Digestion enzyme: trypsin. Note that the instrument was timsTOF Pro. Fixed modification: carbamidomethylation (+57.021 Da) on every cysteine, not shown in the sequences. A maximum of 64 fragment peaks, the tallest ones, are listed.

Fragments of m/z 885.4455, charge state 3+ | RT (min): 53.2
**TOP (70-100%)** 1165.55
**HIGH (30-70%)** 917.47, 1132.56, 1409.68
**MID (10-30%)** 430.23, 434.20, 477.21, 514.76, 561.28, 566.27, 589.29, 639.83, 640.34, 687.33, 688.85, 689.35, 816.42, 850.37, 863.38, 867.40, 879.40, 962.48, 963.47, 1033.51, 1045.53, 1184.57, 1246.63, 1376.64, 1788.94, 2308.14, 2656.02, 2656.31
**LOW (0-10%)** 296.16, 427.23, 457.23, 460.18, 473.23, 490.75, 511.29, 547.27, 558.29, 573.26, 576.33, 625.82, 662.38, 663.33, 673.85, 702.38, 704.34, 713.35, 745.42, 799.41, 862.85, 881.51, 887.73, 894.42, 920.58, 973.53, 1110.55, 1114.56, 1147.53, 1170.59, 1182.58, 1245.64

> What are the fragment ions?
589.29 [y5] | 702.38 [y6 +I] | 816.42 [y7 +N] | 917.47 [y8 +T] | 1045.53 [y9 +Q] | 1132.56 [y10 +S] | 1245.64 [y11 +L] | 688.85 [y12^2 +M] | 477.21 [b4] | 704.34 [b6 +LN] | 867.40 [b7 +Y] | 1165.55 [b10 +LQG] | 1409.68 [b12 +IM] | 2308.14 [b20] | 514.76 [y9-NH3^2] | 1114.56 [y10-H2O] | 460.18 [b4-NH3] | 573.26 [b5-NH3] | 850.37 [b7-NH3] | 962.48 [b8-H2O] | 963.47 [b8-NH3] | 430.23 [int LSQT]

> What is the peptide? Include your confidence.
QQGYLNYLQGIMLSQTNINQAEK (99%)

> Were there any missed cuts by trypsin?
Zero missed sites.

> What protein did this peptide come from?
DUF2892 domain-containing protein (SAMN05444388_10382, A0A1M7DX48), residues 83 to 105.

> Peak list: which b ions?
b4, b6, b7, b10, b12 and b20.